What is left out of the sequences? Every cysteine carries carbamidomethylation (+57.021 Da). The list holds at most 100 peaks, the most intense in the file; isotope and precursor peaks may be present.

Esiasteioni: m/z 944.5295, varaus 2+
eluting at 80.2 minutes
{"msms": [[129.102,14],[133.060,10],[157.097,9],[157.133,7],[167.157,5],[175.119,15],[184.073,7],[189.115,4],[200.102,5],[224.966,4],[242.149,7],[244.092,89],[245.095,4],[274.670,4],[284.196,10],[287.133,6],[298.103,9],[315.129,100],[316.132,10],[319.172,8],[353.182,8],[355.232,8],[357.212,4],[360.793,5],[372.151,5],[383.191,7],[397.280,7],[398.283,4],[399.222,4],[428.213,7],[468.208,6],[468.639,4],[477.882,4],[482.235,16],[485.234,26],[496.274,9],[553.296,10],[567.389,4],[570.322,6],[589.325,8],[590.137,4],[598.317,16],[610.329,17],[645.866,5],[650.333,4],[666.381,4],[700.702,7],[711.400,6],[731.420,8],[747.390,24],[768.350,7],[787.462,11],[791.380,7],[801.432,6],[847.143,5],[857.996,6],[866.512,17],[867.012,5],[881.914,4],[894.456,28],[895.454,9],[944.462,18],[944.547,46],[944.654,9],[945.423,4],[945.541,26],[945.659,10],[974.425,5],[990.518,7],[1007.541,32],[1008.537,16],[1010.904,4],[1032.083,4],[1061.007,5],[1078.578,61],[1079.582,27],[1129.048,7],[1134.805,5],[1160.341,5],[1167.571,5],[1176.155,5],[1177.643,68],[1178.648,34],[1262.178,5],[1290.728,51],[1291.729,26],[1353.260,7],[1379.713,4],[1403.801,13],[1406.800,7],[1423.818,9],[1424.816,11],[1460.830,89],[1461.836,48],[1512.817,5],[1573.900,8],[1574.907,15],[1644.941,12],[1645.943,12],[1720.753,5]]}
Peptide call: DQAIGLLVAIFHKYSGR
Confidence in the match: 99%
Mods: none | Formula: C87H138N24O23 | Monoisotopic mass: 1887.0367 Da | Bond coverage: 14 of 16 | Precursor neutral mass: 1887.044 Da
Ions assigned: {"175.119": "y1", "319.172": "y3", "482.235": "y4", "610.329": "y5", "747.390": "y6", "894.456": "y7", "1007.541": "y8", "1078.578": "y9", "1177.643": "y10", "589.325": "y10 2+", "1290.728": "y11", "645.866": "y11 2+", "1403.801": "y12", "1460.830": "y13", "787.462": "y14 2+", "1644.941": "y15", "244.092": "b2", "315.129": "b3", "428.213": "b4", "485.234": "b5", "598.317": "b6", "711.400": "b7", "1406.800": "b13", "990.518": "y8-NH3", "298.103": "b3-NH3", "468.208": "b5-NH3", "287.133": "a3", "570.322": "a6", "200.102": "int QA", "242.149": "int AIG", "284.196": "int IGL", "355.232": "int AIGL", "397.280": "int IGLL", "245.095": "b2 isotope", "316.132": "b3 isotope", "895.454": "y7 isotope", "1008.537": "y8 isotope", "1079.582": "y9 isotope", "1178.648": "y10 isotope", "1291.729": "y11 isotope", "1461.836": "y13 isotope", "1645.943": "y15 isotope"}

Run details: Sample organism: Homo sapiens. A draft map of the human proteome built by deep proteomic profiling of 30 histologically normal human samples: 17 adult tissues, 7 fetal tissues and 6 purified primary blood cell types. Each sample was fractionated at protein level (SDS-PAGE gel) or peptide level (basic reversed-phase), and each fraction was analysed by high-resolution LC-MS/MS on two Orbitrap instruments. The experiment used HCD for fragmentation.